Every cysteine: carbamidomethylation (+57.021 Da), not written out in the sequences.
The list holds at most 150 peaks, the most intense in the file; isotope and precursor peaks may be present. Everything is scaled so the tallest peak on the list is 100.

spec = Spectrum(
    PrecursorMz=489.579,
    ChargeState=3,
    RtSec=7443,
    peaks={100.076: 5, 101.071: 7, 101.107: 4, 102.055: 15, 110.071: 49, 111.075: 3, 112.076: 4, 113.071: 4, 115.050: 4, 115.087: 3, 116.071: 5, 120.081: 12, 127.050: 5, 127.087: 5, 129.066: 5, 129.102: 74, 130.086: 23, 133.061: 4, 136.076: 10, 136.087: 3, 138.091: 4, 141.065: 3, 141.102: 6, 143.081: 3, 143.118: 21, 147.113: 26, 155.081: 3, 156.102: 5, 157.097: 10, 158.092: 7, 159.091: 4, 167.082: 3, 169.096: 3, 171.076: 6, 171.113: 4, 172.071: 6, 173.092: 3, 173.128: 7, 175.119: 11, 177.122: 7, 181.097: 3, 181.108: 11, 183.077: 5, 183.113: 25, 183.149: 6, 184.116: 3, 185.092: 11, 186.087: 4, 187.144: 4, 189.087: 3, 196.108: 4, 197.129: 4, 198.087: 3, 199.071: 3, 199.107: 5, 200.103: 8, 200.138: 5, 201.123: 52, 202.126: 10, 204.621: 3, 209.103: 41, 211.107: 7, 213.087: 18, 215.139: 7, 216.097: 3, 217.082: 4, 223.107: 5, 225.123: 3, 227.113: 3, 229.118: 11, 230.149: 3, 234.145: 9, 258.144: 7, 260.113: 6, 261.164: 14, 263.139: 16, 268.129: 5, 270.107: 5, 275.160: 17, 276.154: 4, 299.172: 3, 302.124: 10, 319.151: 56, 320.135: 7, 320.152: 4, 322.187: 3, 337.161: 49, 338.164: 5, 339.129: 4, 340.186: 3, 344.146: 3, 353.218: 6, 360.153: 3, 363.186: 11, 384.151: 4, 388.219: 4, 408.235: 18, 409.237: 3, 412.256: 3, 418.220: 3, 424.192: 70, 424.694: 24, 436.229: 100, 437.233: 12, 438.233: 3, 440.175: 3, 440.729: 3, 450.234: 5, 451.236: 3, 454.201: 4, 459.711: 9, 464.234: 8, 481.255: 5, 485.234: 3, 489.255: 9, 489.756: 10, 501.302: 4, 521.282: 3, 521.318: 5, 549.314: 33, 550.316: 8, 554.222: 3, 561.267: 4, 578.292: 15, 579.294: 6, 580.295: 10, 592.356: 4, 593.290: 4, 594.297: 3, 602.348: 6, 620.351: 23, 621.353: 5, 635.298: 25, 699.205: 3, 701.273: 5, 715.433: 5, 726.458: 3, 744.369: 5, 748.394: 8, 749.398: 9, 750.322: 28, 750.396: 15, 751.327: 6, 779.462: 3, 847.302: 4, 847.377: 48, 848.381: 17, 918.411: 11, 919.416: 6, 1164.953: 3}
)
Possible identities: {"HAQVIAPDGNTSEK": "almost certain, 99%"}
Mods: none; Chemical formula: C61H99N19O23; Monoisotopic mass: 1465.7161 Da; Bond coverage: 11 of 13; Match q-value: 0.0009; Source protein: Bm7564 (Bm7564, A0A0H5SEY1); Residues: 38-51
Peak labels:
mz,ion
436.229,b4
129.102,y1-H2O
424.192,y8++
319.151,b3-H2O
337.161,b3
110.071,imm(H)
847.377,y8
209.103,b2
549.314,b5
750.322,y7
147.113,y1
635.298,y6
424.694,y8++ isotope
620.351,b6
130.086,y1-NH3
213.087,int(PD)
408.235,a4
275.160,b5++
848.381,y8 isotope
102.055,imm(E)
437.233,b4 isotope
918.411,y9
185.092,int(PD-CO)
181.108,a2
363.186,y3
459.711,y9++
550.316,b5 isotope
464.234,y4
200.103,int(AQ)
320.135,b3-NH3
258.144,y2-H2O
101.071,imm(Q)
751.327,y7 isotope
172.071,int(GN)
141.102,int(AP-CO)
171.076,int(TS-H2O)
919.416,y9 isotope
270.107,int(PDG)
621.353,b6 isotope
338.164,b3 isotope
521.318,a5
592.356,a6
217.082,int(SE)
101.107,imm(K)
384.151,int(PDGN)
320.152,b3-H2O isotope
276.154,y2
198.087,int(NT-H2O)
299.172,int(AQV)
189.087,int(TS)
169.096,int(AP)
418.220,b4-H2O
199.071,int(SE-H2O)
111.075,imm(H) isotope
438.233,b4 2nd isotope
412.256,int(AQVI)
216.097,int(NT)
360.153,int(GNTS)
409.237,a4 isotope
173.092,y3-H2O++

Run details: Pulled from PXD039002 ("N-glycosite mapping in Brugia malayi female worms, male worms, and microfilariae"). Biological source: Brugia malayi. Conditions of this sample: material: whole worms; time: adult male; treatment: PNGase F deglycosylation in 18O water; extract: total tryptic peptides (no enrichment). Digestion was done with trypsin. Mass spectrometer used: Q Exactive.